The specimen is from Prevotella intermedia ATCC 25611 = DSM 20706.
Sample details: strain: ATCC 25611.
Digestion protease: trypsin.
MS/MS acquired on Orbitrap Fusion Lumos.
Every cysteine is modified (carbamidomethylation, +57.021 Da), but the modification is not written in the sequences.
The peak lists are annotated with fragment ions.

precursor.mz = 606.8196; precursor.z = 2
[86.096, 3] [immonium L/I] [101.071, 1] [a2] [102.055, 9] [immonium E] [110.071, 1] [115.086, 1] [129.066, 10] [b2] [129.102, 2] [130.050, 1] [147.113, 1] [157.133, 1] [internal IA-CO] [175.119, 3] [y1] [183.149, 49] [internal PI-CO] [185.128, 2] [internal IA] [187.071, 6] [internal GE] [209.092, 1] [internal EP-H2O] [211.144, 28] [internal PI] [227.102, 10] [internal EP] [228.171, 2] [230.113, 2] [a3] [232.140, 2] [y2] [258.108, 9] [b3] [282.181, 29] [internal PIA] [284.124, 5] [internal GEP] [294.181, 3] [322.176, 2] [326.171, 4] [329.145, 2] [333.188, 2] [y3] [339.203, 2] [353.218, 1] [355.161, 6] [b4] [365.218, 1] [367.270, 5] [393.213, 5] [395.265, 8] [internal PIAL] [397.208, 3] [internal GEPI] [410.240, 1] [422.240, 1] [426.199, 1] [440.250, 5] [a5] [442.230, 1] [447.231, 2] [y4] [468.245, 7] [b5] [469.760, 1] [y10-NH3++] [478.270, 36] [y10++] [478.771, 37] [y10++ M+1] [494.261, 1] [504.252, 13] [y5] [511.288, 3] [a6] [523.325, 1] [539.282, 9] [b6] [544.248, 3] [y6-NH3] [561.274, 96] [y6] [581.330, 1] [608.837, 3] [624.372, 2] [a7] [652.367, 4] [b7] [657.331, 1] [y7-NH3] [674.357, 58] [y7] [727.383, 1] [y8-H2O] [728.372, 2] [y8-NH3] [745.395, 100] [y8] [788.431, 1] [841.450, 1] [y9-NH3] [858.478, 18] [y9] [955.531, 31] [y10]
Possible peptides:
- AGEPIALGGNTGR: secure
Formula: C50H85N17O18; Monoisotopic mass: 1211.6258 Da; Precursor error: -1.0 ppm; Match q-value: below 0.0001; Neutral mass: 1211.625 Da; Order taken from the database: A1-G2